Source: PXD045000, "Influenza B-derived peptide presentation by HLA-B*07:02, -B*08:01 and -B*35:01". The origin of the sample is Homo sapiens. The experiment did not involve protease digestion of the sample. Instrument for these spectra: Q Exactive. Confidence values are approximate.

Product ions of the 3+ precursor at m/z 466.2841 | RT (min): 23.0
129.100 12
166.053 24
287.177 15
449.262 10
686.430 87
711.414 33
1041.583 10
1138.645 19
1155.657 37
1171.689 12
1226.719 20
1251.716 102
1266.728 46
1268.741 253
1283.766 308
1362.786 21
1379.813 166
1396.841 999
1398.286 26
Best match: KPISRELRREL (prob. 90%)
Chemical formula: C60H109N21O17
Theoretical neutral mass: 1395.8310 Da
Precursor mass error: -0.4 ppm
Share of listed intensity explained: 69%
Backbone bonds with an ion: 4 of 10
Organism: Homo sapiens
Neutral mass: 1395.830 Da
Peak labels: y4++ at 287.177, y5 at 686.430, b6 at 711.414, y8-NH3 at 1041.583, y9 at 1171.689, y10-NH3 at 1251.716, y10 at 1268.741, prec at 1396.841